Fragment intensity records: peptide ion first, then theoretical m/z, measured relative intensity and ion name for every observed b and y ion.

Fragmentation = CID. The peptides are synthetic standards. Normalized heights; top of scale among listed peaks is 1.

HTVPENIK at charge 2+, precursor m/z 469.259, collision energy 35
239.1139 -- 0.500 "b2"
600.3351 -- 0.625 "y5"
678.3206 -- 0.125 "b6"
699.4036 -- 1.000 "y6"
791.4046 -- 0.125 "b7"
800.4512 -- 0.625 "y7"

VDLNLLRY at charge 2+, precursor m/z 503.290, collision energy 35
182.0812 -- 0.065 "y1"
215.1026 -- 0.130 "b2"
338.1823 -- 0.565 "y2"
412.7531 -- 0.109 "b7²⁺"
451.2664 -- 1.000 "y3"
668.3978 -- 0.043 "b6"
824.4988 -- 0.065 "b7"

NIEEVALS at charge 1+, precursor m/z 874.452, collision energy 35
357.1768 -- 0.020 "b3"
486.2195 -- 0.020 "b4"
585.2878 -- 0.010 "b5"
656.3250 -- 0.220 "b6"
760.4087 -- 0.020 "y7"
769.4091 -- 1.000 "b7"

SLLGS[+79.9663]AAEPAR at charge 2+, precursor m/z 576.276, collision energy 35
175.1190 -- 0.070 "y1"
201.1234 -- 0.200 "b2"
246.1561 -- 0.200 "y2"
272.1479 -- 0.040 "y5²⁺"
307.6665 -- 0.030 "y6²⁺"
314.2074 -- 0.200 "b3"
343.2088 -- 1.000 "y3"
371.2289 -- 0.030 "b4"
391.1656 -- 0.020 "y7²⁺"
419.6764 -- 0.020 "y8²⁺"
472.2514 -- 0.510 "y4"
476.2184 -- 0.740 "y9²⁺"
532.7604 -- 0.080 "y10²⁺"
538.2272 -- 0.050 "b5"
543.2885 -- 0.400 "y5"
614.3256 -- 0.070 "y6"
680.3015 -- 0.110 "b7"
781.3240 -- 0.110 "y7"
809.3441 -- 0.160 "b8"
838.3455 -- 0.630 "y8"
906.3969 -- 0.100 "b9"
951.4296 -- 0.410 "y9"
977.4340 -- 0.030 "b10"

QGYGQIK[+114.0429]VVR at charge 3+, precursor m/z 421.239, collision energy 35
175.1190 -- 0.150 "y1"
186.0873 -- 0.020 "b2"
187.1315 -- 0.020 "y3²⁺"
274.1874 -- 0.360 "y2"
308.2005 -- 0.870 "y4²⁺"
349.1506 -- 0.030 "b3"
364.7425 -- 0.440 "y5²⁺"
373.2558 -- 1.000 "y3"
406.1721 -- 0.040 "b4"
428.7718 -- 0.030 "y6²⁺"
445.2299 -- 0.020 "b7²⁺"
457.2825 -- 0.130 "y7²⁺"
494.7642 -- 0.010 "b8²⁺"
534.2307 -- 0.060 "b5"
538.8142 -- 0.070 "y8²⁺"
544.2984 -- 0.030 "b9²⁺"
567.3250 -- 0.070 "y9²⁺"
615.3937 -- 0.290 "y4"
647.3148 -- 0.120 "b6"
728.4777 -- 0.050 "y5"

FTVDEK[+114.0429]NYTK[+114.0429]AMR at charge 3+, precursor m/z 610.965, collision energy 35
175.1190 -- 0.010 "y1"
249.1234 -- 0.120 "b2"
306.1594 -- 0.050 "y2"
310.1709 -- 0.020 "y4²⁺"
360.6947 -- 0.090 "y5²⁺"
377.1966 -- 0.110 "y3"
442.2263 -- 0.090 "y6²⁺"
463.2187 -- 0.050 "b4"
474.7247 -- 0.030 "b7²⁺"
499.2478 -- 0.060 "y7²⁺"
556.2563 -- 0.040 "b8²⁺"
592.2613 -- 0.230 "b5"
619.3344 -- 0.140 "y4"
620.3168 -- 0.130 "y8²⁺"
684.8381 -- 0.180 "y9²⁺"
720.3821 -- 0.150 "y5"
727.8492 -- 0.030 "b10²⁺"
742.3516 -- 0.700 "y10²⁺"
763.3677 -- 0.040 "b11²⁺"
791.8857 -- 1.000 "y11²⁺"
828.8879 -- 0.030 "b12²⁺"
834.3992 -- 0.070 "b6"
842.4096 -- 0.260 "y12²⁺"
883.4454 -- 0.040 "y6"
948.4421 -- 0.030 "b7"
997.4884 -- 0.030 "y7"
1111.5055 -- 0.010 "b8"

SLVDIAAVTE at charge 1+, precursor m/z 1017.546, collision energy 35
415.2187 -- 0.010 "b4"
490.2508 -- 0.010 "y5"
528.3028 -- 0.020 "b5"
599.3399 -- 0.060 "b6"
670.3770 -- 0.360 "b7"
769.4454 -- 1.000 "b8"
870.4931 -- 0.370 "b9"

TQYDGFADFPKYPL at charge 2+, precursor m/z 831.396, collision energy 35
392.2180 -- 0.180 "y3"
393.1768 -- 0.090 "b3"
440.2342 -- 0.010 "y7²⁺"
508.2038 -- 0.080 "b4"
520.3130 -- 0.060 "y4"
549.2869 -- 0.010 "y9²⁺"
565.2253 -- 0.010 "b5"
617.3657 -- 0.970 "y5"
712.2937 -- 0.100 "b6"
716.8428 -- 0.300 "y12²⁺"
764.4341 -- 0.430 "y6"
765.8486 -- 0.400 "b13²⁺"
780.8721 -- 0.040 "y13²⁺"
783.3308 -- 0.120 "b7"
879.4611 -- 0.200 "y7"
898.3577 -- 0.270 "b8"
950.4982 -- 0.280 "y8"
1045.4261 -- 0.610 "b9"
1097.5667 -- 0.040 "y9"
1142.4789 -- 0.030 "b10"
1154.5880 -- 0.170 "y10"
1269.6150 -- 0.100 "y11"
1270.5739 -- 0.240 "b11"
1432.6783 -- 0.260 "y12"
1433.6372 -- 1.000 "b12"

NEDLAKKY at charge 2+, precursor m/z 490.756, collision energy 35
182.0812 -- 0.277 "y1"
244.0928 -- 0.468 "b2"
310.1761 -- 0.383 "y2"
311.6998 -- 0.085 "y5²⁺"
359.1198 -- 0.426 "b3"
369.2133 -- 0.170 "y6²⁺"
400.2191 -- 0.149 "b7²⁺"
433.7346 -- 0.277 "y7²⁺"
438.2711 -- 0.298 "y3"
472.2038 -- 0.340 "b4"
509.3082 -- 0.298 "y4"
543.2409 -- 0.255 "b5"
622.3923 -- 0.447 "y5"
671.3359 -- 0.085 "b6"
737.4192 -- 1.000 "y6"
799.4308 -- 0.383 "b7"
866.4618 -- 0.043 "y7"

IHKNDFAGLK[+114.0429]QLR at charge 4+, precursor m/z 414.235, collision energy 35
175.1190 -- 0.100 "y1"
251.1503 -- 0.050 "b2"
288.2030 -- 0.160 "y2"
304.6612 -- 0.110 "b5²⁺"
329.7034 -- 0.160 "y4²⁺"
349.5417 -- 0.020 "y8³⁺"
378.1954 -- 0.070 "b6²⁺"
379.2452 -- 0.040 "b3"
386.2454 -- 0.950 "y5²⁺"
442.2247 -- 0.030 "b8²⁺"
450.2747 -- 0.130 "y7²⁺"
456.2457 -- 0.040 "b11³⁺"
468.5966 -- 0.090 "y11³⁺"
493.9404 -- 0.060 "b12³⁺"
498.7667 -- 0.200 "b9²⁺"
514.2830 -- 1.000 "y12³⁺"
523.8089 -- 0.080 "y8²⁺"
581.3224 -- 0.010 "y9²⁺"
608.3151 -- 0.020 "b5"
619.8356 -- 0.020 "b10²⁺"
658.3995 -- 0.020 "y4"
683.8649 -- 0.020 "b11²⁺"

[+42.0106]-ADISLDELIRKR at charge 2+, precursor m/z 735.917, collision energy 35
303.2139 -- 0.030 "y2"
342.1660 -- 0.040 "b3"
407.7665 -- 0.540 "y6²⁺"
429.1980 -- 0.050 "b4"
459.3150 -- 0.030 "y3"
465.2800 -- 0.030 "y7²⁺"
521.8220 -- 0.020 "y8²⁺"
542.2820 -- 0.020 "b5"
565.3380 -- 0.070 "y9²⁺"
572.3991 -- 0.030 "y4"
584.8140 -- 0.030 "b10²⁺"
621.8801 -- 1.000 "y10²⁺"
657.3090 -- 0.040 "b6"
679.3936 -- 0.080 "y11²⁺"
685.4832 -- 0.060 "y5"
786.3516 -- 0.020 "b7"
814.5258 -- 0.060 "y6"
899.4357 -- 0.020 "b8"
929.5527 -- 0.050 "y7"
1012.5197 -- 0.010 "b9"
1042.6367 -- 0.030 "y8"
1129.6688 -- 0.010 "y9"
1168.6208 -- 0.030 "b10"
1296.7158 -- 0.200 "b11"

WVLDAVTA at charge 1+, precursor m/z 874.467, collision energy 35
286.1550 -- 0.040 "b2"
399.2391 -- 0.050 "b3"
476.2351 -- 0.010 "y5"
514.2660 -- 0.090 "b4"
585.3031 -- 0.190 "b5"
589.3192 -- 0.070 "y6"
684.3715 -- 1.000 "b6"
688.3876 -- 0.010 "y7"
785.4192 -- 0.820 "b7"

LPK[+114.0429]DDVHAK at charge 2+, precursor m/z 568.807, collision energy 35
211.1441 -- 0.020 "b2"
218.1499 -- 0.060 "y2"
355.2088 -- 0.040 "y3"
453.2820 -- 0.090 "b3"
454.2773 -- 0.230 "y4"
460.2352 -- 0.070 "b7²⁺"
463.7382 -- 0.190 "y7²⁺"
495.7538 -- 0.180 "b8²⁺"
512.2645 -- 1.000 "y8²⁺"
683.3359 -- 0.200 "b5"
684.3311 -- 0.130 "y6"
782.4043 -- 0.050 "b6"
919.4632 -- 0.120 "b7"
926.4690 -- 0.070 "y7"
990.5003 -- 0.050 "b8"
1023.5218 -- 0.010 "y8"

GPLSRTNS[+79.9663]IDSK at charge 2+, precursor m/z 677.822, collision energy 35
234.1448 -- 0.040 "y2"
349.1718 -- 0.010 "y3"
355.1976 -- 0.080 "b4"
462.2558 -- 0.010 "y4"
511.2987 -- 0.010 "b5"
544.2426 -- 0.020 "y9²⁺"
561.2530 -- 0.010 "b10²⁺"
600.7847 -- 0.020 "y10²⁺"
629.2542 -- 1.000 "y5"
649.3110 -- 0.040 "y11²⁺"
1121.4987 -- 0.040 "b10"